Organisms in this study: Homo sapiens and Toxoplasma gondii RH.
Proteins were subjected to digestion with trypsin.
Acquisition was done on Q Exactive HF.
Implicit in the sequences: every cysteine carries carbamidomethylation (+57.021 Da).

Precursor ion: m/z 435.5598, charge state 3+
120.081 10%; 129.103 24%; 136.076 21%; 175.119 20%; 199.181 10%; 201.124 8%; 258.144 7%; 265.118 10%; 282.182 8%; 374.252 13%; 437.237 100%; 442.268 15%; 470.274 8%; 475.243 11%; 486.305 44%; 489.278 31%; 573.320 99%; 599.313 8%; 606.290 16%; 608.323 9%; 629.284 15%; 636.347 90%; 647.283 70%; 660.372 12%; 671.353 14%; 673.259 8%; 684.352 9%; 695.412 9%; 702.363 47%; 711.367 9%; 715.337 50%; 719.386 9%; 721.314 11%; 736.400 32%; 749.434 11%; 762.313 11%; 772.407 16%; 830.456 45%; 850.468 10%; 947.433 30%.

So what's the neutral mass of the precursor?
1303.658 Da; that is (m/z − 1.00728) times 3.

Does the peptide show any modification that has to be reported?
No, none.

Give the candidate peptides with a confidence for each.
#1 NPENTIFDAKR - 0.99

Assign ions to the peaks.
120.081 [imm(F)], 175.119 [y1], 374.252 [y3], 489.278 [y4], 636.347 [y5], 749.434 [y6]

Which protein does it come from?
Heat shock protein 70, putative (BN1205_021100, A0A0F7V4M1, Toxoplasma gondii), residues 62 to 72.

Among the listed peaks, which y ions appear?
y1, y3, y4, y5 and y6.